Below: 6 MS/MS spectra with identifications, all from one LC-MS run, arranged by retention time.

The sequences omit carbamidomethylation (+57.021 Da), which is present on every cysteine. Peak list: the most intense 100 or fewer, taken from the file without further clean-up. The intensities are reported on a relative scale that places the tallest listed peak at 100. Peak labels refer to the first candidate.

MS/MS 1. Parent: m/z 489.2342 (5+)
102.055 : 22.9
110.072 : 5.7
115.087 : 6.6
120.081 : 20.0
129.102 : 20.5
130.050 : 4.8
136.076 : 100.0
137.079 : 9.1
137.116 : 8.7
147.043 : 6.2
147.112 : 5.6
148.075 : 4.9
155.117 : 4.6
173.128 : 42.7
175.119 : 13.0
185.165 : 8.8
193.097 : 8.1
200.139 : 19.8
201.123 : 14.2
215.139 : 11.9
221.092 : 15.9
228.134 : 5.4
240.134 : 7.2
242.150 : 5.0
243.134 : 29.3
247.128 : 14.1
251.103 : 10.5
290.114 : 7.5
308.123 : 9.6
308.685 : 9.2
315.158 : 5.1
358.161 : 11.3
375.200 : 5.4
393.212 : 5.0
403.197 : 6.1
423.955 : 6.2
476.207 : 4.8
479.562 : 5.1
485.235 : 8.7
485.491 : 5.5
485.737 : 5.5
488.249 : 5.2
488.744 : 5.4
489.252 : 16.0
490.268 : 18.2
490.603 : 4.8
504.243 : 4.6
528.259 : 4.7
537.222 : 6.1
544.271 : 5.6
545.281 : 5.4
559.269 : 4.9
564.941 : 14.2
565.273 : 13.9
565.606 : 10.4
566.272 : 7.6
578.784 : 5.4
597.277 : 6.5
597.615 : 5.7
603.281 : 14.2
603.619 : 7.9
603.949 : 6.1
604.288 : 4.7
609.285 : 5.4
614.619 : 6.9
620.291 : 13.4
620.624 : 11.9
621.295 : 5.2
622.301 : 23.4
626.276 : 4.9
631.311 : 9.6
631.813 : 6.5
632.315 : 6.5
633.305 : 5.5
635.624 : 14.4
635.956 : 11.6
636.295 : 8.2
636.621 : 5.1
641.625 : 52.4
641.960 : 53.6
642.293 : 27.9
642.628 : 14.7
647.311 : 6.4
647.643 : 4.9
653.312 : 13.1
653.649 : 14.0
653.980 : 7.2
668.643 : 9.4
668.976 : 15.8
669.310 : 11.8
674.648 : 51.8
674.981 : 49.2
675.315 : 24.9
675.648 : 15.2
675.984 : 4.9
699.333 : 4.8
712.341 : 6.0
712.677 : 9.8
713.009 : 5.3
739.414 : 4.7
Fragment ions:
- imm E, 102.055
- imm Y, 136.076
- imm Y iso1, 137.079
- y1, 175.119
- a2, 193.097
- b2, 221.092
- b3-18, 290.114
- b3, 308.123
- y4^2, 308.685
- b4-18, 403.197
- y13^3, 564.941
- y13^3 iso1, 565.273
- y13^3 iso2, 565.606
- y14^3, 603.281
- y14^3 iso1, 603.619
- y14^3 iso2, 603.949
- y14^3 iso3, 604.288
- y15^3, 641.625
- y15^3 iso1, 641.960
- y15^3 iso2, 642.293
- y15^3 iso3, 642.628
- y16^3, 674.648
- y16^3 iso1, 674.981
- y16^3 iso2, 675.315
- y16^3 iso3, 675.648
- y17^3, 712.341
- y17^3 iso1, 712.677
- y17^3 iso2, 713.009
Candidate: YGSIVDDERLSAEEM[+15.9949]DERRR
Chance of being right: 0.99
Mods: oxidation on M15 | Mass error: +4.3 ppm | From protein: Ras GTPase-activating-like protein IQGAP2 (IQGAP2, Q13576) | Order not shown by the fragments: Y1-G2, E8-D16, E17-R19

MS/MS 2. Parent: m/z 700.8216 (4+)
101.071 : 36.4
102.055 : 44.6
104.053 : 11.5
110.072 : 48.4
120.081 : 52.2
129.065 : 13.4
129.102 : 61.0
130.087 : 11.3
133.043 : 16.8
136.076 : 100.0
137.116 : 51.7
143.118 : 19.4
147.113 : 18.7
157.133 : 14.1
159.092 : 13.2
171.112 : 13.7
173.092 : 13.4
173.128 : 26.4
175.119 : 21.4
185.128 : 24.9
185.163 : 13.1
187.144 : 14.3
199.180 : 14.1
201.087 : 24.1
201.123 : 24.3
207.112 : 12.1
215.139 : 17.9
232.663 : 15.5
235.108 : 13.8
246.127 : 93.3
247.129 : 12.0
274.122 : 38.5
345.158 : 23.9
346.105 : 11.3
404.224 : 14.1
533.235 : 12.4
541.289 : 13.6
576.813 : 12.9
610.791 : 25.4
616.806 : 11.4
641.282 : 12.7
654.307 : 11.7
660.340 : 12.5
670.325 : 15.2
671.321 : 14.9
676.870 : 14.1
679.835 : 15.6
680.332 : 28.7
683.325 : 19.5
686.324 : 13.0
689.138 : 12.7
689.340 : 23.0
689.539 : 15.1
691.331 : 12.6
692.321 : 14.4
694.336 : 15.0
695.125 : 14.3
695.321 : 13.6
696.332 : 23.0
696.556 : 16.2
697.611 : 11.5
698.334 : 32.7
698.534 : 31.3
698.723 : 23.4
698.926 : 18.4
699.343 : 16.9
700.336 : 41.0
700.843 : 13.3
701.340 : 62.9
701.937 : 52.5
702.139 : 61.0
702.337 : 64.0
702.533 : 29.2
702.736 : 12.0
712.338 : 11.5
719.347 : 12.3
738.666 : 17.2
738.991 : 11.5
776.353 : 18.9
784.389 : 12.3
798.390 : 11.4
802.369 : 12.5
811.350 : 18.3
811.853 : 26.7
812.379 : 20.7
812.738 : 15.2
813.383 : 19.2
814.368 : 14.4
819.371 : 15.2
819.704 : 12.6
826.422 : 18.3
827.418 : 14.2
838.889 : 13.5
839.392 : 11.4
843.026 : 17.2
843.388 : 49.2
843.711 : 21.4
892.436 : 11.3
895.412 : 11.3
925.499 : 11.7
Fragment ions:
- imm E, 102.055
- imm M, 104.053
- imm H, 110.072
- imm F, 120.081
- a1, 133.043
- imm Y, 136.076
- y1, 175.119
- a2, 246.127
- a2 iso1, 247.129
- b2, 274.122
- b3, 345.158
- y4, 404.224
- y9^2, 533.235
- y5, 541.289
- y11^2, 641.282
- y6, 670.325
- b12-18^2, 694.336
- precursor-17^4, 696.556
- y19^3, 738.666
- y20^3, 776.353
- b14-17^2, 802.369
- y14^2, 811.350
- y14^2 iso1, 811.853
- y21^3, 819.371
- y21^3 iso1, 819.704
Candidate: CLAEITFKTDPENTDYTMEHGATR
Chance of being right: 0.99
Mods: only the fixed ones | Mass error: +3.3 ppm | From protein: Splicing factor YJU2 (YJU2, Q9BW85) | Order not shown by the fragments: C1-L2, T6-D10, P11-N13, T14-D15, Y16-M18, G21-T23

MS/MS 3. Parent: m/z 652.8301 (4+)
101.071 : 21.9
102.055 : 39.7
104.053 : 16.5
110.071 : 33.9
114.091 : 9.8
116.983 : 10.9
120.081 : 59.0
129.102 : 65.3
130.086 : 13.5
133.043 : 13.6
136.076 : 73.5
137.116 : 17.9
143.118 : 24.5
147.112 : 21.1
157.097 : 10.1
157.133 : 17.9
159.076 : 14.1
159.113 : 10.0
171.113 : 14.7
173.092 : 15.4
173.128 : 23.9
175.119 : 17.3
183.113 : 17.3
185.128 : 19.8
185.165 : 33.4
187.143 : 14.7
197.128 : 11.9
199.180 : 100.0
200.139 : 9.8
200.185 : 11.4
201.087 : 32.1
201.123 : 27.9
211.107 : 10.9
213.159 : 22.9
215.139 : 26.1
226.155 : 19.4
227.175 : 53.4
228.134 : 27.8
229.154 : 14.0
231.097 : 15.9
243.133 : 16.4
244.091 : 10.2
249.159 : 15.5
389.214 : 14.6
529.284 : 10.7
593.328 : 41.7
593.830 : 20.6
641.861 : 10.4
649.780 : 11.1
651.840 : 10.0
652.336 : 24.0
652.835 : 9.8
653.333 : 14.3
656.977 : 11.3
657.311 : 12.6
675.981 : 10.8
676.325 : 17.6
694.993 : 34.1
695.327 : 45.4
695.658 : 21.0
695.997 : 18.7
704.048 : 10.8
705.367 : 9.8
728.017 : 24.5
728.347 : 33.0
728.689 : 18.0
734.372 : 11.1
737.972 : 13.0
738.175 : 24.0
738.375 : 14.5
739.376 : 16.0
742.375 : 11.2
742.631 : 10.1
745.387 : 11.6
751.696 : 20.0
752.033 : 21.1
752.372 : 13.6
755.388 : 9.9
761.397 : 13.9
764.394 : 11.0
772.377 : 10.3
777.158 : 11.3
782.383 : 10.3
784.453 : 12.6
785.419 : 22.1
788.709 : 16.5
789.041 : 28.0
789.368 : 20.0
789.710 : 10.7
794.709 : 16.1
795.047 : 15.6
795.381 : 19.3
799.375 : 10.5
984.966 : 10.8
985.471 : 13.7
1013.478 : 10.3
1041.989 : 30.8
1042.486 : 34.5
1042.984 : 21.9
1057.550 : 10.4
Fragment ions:
- imm E, 102.055
- imm H, 110.071
- imm F, 120.081
- y1-18, 129.102
- y1-17, 130.086
- imm C(cam), 133.043
- y1, 147.112
- a2, 199.180
- y2-18, 200.139
- a2 iso1, 200.185
- y2-17, 201.123
- b2, 227.175
- internal-AVG, 228.134
- y5, 389.214
- y18^3, 656.977
- y18^3 iso1, 657.311
- y19^3, 675.981
- y20^3, 694.993
- y20^3 iso1, 695.327
- y20^3 iso2, 695.658
- y20^3 iso3, 695.997
- y21^3, 728.017
- y21^3 iso1, 728.347
- y22^3, 751.696
- y22^3 iso1, 752.033
- y22^3 iso2, 752.372
- y9, 785.419
- y23^3, 794.709
- y23^3 iso1, 795.047
- y23^3 iso2, 795.381
- y18^2, 984.966
- y18^2 iso1, 985.471
- y19^2, 1013.478
- y20^2, 1041.989
- y20^2 iso1, 1042.486
- y20^2 iso2, 1042.984
Candidate: LLEAVGGPDCHLREFEPDAIGGGAK
Chance of being right: 0.90
Mods: only the fixed ones | Mass error: +6.2 ppm | From protein: Sec1 family domain-containing protein 2 (SCFD2, Q8WU76) | Order not shown by the fragments: P8-E16, P17-I20, G21-A24

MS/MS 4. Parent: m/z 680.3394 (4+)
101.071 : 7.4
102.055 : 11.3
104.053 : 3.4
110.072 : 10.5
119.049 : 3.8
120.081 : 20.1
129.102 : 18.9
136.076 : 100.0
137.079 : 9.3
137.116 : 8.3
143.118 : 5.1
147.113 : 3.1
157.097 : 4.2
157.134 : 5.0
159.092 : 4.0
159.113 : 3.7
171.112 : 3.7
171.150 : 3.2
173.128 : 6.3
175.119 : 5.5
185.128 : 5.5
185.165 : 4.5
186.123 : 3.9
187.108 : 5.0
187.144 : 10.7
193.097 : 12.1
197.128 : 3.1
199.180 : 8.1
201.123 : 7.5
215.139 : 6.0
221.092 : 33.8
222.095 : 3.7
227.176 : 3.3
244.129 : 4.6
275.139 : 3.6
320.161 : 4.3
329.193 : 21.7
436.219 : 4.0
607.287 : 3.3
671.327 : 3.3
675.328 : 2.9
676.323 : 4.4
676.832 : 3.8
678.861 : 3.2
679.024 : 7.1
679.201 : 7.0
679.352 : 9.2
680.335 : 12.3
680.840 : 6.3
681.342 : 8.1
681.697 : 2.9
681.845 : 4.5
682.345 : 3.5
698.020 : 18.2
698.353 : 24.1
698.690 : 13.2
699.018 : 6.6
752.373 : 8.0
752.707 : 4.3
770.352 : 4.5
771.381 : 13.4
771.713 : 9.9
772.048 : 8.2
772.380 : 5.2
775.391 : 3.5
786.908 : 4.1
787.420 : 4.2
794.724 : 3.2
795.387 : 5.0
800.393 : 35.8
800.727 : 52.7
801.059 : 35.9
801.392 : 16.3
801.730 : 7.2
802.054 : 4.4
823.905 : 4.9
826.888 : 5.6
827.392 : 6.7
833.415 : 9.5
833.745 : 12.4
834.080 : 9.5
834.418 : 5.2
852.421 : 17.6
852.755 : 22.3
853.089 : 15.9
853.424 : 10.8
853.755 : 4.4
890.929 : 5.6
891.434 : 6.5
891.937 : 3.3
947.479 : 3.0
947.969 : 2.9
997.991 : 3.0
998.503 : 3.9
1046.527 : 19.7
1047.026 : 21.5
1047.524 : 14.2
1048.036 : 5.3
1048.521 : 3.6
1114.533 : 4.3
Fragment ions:
- imm E, 102.055
- imm F, 120.081
- internal-GV-28, 129.102
- imm Y, 136.076
- imm Y iso1, 137.079
- internal-GV, 157.097
- internal-VS-28, 159.113
- y1, 175.119
- internal-VS, 187.108
- internal-TL-28, 187.144
- a2, 193.097
- internal-TL-18, 197.128
- internal-TL, 215.139
- b2, 221.092
- b2 iso1, 222.095
- internal-GVS, 244.129
- b3, 320.161
- y3, 329.193
- y5, 607.287
- precursor^4, 680.335
- y19^3, 698.020
- y19^3 iso1, 698.353
- y19^3 iso2, 698.690
- y20^3, 752.373
- y20^3 iso1, 752.707
- y14^2, 770.352
- y21^3, 771.381
- y21^3 iso1, 771.713
- y21^3 iso2, 772.048
- y21^3 iso3, 772.380
- y22^3, 800.393
- y22^3 iso1, 800.727
- y22^3 iso2, 801.059
- y22^3 iso3, 801.392
- y15^2, 826.888
- y15^2 iso1, 827.392
- y23^3, 833.415
- y23^3 iso1, 833.745
- y23^3 iso2, 834.080
- y23^3 iso3, 834.418
- y24^3, 852.421
- y24^3 iso1, 852.755
- y24^3 iso2, 853.089
- y24^3 iso3, 853.424
- y16^2, 890.929
- y16^2 iso1, 891.434
- y16^2 iso2, 891.937
- y17^2, 947.479
- b17-18^2, 947.969
- y18^2, 997.991
- y19^2, 1046.527
- y19^2 iso1, 1047.026
- y19^2 iso2, 1047.524
Candidate: YGVSGYPTLKIFRDGEEAGAYDGPR
Chance of being right: 0.99
Mods: none | Mass error: +7.3 ppm | From protein: Protein disulfide-isomerase A3 (PDIA3, P30101) | Order not shown by the fragments: F12-A20, Y21-D22, G23-P24

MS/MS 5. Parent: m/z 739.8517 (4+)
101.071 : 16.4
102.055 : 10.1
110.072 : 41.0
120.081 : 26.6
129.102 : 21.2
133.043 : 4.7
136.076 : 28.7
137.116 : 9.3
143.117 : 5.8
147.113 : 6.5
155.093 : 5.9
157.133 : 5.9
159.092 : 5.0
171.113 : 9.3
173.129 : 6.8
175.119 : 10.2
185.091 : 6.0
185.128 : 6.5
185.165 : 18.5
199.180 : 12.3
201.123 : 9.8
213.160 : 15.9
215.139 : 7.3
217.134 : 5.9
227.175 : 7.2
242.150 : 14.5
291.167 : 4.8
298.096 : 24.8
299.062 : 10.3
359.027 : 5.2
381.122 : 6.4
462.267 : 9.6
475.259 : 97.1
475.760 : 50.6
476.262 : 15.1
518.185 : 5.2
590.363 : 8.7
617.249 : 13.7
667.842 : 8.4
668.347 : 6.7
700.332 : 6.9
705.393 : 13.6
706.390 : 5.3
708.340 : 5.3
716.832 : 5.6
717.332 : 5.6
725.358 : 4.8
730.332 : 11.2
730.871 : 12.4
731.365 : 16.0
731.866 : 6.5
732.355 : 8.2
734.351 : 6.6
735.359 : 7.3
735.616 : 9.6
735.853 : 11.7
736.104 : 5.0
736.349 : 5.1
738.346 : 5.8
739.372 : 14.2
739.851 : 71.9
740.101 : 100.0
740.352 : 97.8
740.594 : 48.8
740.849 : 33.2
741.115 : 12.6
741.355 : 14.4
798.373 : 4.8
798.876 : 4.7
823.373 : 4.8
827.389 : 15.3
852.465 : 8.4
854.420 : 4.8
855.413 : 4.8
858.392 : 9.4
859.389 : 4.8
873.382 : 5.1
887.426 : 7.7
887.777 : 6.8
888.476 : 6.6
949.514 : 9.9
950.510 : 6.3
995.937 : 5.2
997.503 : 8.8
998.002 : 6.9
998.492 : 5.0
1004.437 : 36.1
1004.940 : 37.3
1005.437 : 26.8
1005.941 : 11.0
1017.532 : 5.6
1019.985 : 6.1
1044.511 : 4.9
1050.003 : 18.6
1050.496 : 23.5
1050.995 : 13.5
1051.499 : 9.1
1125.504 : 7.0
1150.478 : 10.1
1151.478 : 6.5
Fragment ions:
- imm Q, 101.071
- imm E, 102.055
- imm H, 110.072
- imm F, 120.081
- imm C(cam), 133.043
- imm Y, 136.076
- internal-SL-28, 173.129
- y1, 175.119
- internal-PS, 185.091
- internal-VL-28, 185.165
- internal-SL, 201.123
- internal-VL, 213.160
- internal-LQ, 242.150
- b2, 298.096
- internal-CGY, 381.122
- y4, 462.267
- y8^2, 475.259
- y8^2 iso1, 475.760
- y8^2 iso2, 476.262
- b4, 518.185
- y5, 590.363
- b5, 617.249
- y18^3, 700.332
- y6, 705.393
- b6, 730.332
- precursor^4, 739.851
- precursor^4 iso1, 740.101
- precursor^4 iso2, 740.352
- y7, 852.465
- b7, 858.392
- b7 iso1, 859.389
- b15^2, 873.382
- y8, 949.514
- y8 iso1, 950.510
- b17-17^2, 995.937
- b17^2, 1004.437
- b17^2 iso1, 1004.940
- b17^2 iso2, 1005.437
- b17^2 iso3, 1005.941
- y18^2, 1050.003
- y18^2 iso1, 1050.496
- y18^2 iso2, 1050.995
- y18^2 iso3, 1051.499
- b10-18, 1125.504
Candidate: HCGYVLQPSTMRDEAFDPFDKSSLR
Chance of being right: 0.99
Mods: only the fixed ones | Mass error: +4.5 ppm | From protein: 1-phosphatidylinositol 4,5-bisphosphate phosphodiesterase gamma-1 (PLCG1, P19174) | Order not shown by the fragments: H1-C2, G3-Y4, P8-A15, F16-D17, S22-L24

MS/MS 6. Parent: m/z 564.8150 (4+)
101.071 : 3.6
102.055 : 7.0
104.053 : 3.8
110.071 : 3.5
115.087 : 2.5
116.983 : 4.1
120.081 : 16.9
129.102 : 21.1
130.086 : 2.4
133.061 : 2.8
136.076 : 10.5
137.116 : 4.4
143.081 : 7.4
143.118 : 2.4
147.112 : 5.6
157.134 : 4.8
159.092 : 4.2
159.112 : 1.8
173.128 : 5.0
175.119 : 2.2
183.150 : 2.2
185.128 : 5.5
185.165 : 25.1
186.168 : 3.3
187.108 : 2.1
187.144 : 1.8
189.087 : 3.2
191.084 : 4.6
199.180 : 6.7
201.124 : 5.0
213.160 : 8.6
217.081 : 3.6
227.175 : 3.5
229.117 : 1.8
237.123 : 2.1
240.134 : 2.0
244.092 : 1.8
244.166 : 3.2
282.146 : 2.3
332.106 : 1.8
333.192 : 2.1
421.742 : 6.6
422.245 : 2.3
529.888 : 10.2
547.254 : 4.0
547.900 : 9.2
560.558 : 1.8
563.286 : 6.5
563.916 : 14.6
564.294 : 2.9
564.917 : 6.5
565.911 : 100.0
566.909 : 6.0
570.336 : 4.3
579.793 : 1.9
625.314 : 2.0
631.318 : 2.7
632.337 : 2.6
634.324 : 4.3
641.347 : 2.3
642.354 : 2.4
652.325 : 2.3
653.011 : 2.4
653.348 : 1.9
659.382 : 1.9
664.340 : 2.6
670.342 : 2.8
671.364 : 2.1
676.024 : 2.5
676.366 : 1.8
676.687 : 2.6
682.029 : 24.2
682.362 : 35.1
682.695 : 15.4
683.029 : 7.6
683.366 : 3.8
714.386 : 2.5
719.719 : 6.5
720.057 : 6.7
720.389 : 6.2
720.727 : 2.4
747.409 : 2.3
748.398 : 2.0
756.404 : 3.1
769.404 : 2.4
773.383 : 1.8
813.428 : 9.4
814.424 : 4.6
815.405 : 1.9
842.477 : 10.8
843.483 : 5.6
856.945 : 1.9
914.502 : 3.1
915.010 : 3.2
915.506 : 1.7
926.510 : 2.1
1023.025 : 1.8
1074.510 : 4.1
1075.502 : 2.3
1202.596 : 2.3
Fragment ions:
- imm E, 102.055
- y1-18, 129.102
- y1-17, 130.086
- y1, 147.112
- imm W, 159.092
- a2, 185.165
- a2 iso1, 186.168
- b2, 213.160
- internal-SED, 332.106
- y2, 333.192
- y7^2, 421.742
- y7^2 iso1, 422.245
- precursor-17^4, 560.558
- y5, 632.337
- y17^3, 653.011
- y17^3 iso1, 653.348
- y18^3, 682.029
- y18^3 iso1, 682.362
- y18^3 iso2, 682.695
- y18^3 iso3, 683.029
- y19^3, 719.719
- y19^3 iso1, 720.057
- y19^3 iso2, 720.389
- y19^3 iso3, 720.727
- b14-18^2, 747.409
- b14^2, 756.404
- y7, 842.477
- y7 iso1, 843.483
- y16^2, 914.502
- y16^2 iso1, 915.010
- y16^2 iso2, 915.506
Candidate: VLSEDAIRTATEKPLGELWK
Chance of being right: 0.90
Mods: none | Mass error: +6.5 ppm | From protein: Thymidylate kinase (DTYMK, P23919) | Order not shown by the fragments: D5-K13, G16-L18

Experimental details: The sample comes from Homo sapiens. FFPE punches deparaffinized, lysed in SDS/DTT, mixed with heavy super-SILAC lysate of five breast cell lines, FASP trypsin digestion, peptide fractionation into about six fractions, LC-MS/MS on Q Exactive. Experimental condition: material: breast tumour tissue (FFPE) spiked with super-SILAC mix. Digested with trypsin. The spectra were recorded with HCD fragmentation.